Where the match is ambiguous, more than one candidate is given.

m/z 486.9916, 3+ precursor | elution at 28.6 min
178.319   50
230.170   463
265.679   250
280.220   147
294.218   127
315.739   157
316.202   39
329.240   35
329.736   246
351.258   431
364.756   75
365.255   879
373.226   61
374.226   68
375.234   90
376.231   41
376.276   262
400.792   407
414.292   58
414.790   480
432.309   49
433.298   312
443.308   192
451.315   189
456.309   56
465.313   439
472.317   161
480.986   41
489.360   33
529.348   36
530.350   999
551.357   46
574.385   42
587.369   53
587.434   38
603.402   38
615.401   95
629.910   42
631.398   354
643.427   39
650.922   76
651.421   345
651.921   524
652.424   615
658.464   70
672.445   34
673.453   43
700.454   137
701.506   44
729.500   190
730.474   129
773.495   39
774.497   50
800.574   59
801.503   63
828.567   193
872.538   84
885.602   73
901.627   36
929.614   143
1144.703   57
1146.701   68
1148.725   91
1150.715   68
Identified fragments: 376.276 (y1+); 433.298 (y2+); 530.350 (y3+); 265.679 (y3++); 631.398 (y4+); 316.202 (y4++); 730.474 (y5+); 801.503 (y6+); 872.538 (y7+); 587.434 (b1+); 294.218 (b1++); 658.464 (b2+); 329.736 (b2++); 729.500 (b3+); 365.255 (b3++); 828.567 (b4+); 414.790 (b4++); 929.614 (b5+); 465.313 (b5++); 456.309 (b5-H2O++); 701.506 (a3+); 800.574 (a4+); 901.627 (a5+); 480.986 (p-H2O+++); 230.170 (tag ion)
Best hit: [TMT6plex]-K[TMT6plex]AAVTPGK[TMT6plex] [99%]
Monoisotopic mass: 1457.9538 Da
Error: -0.6 ppm
Share of listed intensity explained: 55%
Cleavages seen: 7 of 7
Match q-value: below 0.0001
From protein: Nucleolin (NCL, P19338)

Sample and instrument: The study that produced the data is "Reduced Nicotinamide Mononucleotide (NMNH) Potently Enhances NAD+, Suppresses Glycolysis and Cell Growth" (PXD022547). The sample was prepared from Homo sapiens. The sample: material: cultured cells. Proteins were digested with trypsin. The mass spectrometer used was Orbitrap Fusion Lumos, with HCD as the fragmentation method.